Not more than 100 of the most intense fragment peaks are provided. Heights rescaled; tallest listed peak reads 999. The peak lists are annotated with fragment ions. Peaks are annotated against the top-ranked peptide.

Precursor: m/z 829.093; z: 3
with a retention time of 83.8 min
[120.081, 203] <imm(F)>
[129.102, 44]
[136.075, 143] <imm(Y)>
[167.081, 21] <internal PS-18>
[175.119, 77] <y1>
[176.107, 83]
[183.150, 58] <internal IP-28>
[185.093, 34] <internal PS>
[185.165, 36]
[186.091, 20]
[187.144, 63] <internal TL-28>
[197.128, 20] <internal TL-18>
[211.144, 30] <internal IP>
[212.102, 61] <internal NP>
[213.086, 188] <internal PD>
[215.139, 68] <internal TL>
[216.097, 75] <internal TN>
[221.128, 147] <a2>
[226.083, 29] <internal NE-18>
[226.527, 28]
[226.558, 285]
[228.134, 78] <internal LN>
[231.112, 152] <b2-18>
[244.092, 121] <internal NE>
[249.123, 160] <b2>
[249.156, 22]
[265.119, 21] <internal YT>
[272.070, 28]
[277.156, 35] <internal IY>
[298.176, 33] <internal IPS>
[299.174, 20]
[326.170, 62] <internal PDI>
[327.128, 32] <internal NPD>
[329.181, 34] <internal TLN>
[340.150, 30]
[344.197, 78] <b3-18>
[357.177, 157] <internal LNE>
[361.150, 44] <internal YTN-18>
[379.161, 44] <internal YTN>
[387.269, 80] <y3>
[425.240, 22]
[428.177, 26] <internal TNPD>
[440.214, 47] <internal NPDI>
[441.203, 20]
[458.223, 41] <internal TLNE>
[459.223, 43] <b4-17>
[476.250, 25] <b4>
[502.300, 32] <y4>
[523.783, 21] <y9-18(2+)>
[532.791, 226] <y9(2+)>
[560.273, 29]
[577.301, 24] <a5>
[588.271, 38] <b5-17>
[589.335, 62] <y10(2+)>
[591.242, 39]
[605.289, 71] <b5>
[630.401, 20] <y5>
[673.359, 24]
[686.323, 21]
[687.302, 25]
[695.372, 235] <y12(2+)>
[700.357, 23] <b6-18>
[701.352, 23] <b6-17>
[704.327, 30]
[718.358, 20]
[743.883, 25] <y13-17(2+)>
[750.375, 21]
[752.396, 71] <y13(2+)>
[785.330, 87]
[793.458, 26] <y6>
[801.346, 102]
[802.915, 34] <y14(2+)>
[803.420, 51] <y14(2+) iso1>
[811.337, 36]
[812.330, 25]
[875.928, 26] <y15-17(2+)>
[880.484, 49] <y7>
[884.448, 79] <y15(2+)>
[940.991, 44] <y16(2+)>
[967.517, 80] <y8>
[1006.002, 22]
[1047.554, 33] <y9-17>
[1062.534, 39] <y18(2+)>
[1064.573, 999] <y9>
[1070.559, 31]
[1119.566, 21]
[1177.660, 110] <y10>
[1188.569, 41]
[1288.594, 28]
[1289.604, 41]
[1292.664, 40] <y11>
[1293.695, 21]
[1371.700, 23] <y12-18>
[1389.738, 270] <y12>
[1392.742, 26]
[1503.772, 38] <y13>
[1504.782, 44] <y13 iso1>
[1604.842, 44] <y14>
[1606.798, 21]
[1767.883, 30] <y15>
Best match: FTLNEIYTNPDIPSSYKDVIR 99%
PTMs: none
Calculated mass: 2484.2537 Da
Share of listed intensity explained: 80%
Cleavages seen: 18 of 20
Protein: ABC-type dipeptide transport system, periplasmic component (Ferpe_1837, H9UEE5)
Location: 123-143
Organism: Fervidobacterium pennivorans
Residues the ladder does not order: F1-T2, V19-I20

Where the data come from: Organism(s): Fervidobacterium pennivorans DSM 9078. Recorded for this sample: strain: DSM 9078; genome: CP003260. The proteins underwent trypsin digestion. For these measurements the instrument was Orbitrap Exploris 480.